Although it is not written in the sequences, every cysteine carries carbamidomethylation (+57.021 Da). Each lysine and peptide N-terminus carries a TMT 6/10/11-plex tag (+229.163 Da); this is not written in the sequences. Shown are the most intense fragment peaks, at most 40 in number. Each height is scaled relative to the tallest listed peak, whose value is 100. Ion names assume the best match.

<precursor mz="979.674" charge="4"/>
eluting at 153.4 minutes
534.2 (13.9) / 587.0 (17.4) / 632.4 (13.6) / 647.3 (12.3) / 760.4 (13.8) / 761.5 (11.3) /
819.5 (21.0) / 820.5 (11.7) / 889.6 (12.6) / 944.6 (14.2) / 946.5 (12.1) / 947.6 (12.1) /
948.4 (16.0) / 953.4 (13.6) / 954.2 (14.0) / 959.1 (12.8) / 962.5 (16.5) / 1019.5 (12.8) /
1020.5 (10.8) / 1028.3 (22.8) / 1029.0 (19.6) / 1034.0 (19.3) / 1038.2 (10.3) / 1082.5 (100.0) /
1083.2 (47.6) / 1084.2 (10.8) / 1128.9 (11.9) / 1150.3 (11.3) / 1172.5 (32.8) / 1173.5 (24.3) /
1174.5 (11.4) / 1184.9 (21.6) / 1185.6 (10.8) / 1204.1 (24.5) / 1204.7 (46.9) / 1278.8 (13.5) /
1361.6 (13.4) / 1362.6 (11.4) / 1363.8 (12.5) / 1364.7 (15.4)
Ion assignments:
m/z 534.2: y4+
m/z 647.3: y5+
m/z 760.4: y6+
m/z 946.5: y8+
m/z 1172.5: y10+
m/z 819.5: b5+
m/z 1019.5: b7+
m/z 1361.6: b10+
m/z 1082.5: b16++
m/z 1363.8: b21-H2O++
m/z 820.5: b5+ iso1
m/z 1173.5: y10+ iso1
m/z 1362.6: b10+ iso1
Shortlist:
1) TCQSLSINEVCQQQCVDGCSCPEGELLDEDR (confidence 90%)
Mods: only the fixed ones | Elemental formula: C151[13C]4H252N45[15N]O62S5 | Bond coverage: 9 of 30 | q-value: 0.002 | Taxon: Mus musculus | Order taken from the database: T1-L5, S6-I7, N8-V10, C11-V16, D17-C21, P22-E23, G24-E25, D28-R31

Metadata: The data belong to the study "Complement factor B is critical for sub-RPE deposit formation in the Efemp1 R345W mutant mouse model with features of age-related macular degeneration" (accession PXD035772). Sample: Mus musculus. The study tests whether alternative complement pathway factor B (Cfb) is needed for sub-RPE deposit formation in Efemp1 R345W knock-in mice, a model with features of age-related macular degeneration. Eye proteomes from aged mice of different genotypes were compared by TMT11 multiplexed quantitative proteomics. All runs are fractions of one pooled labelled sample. Digested with trypsin. The fragmentation method was CID, and the measurements were made on Orbitrap Fusion Lumos. Fragments were measured at unit resolution, so match them within 0.5 m/z.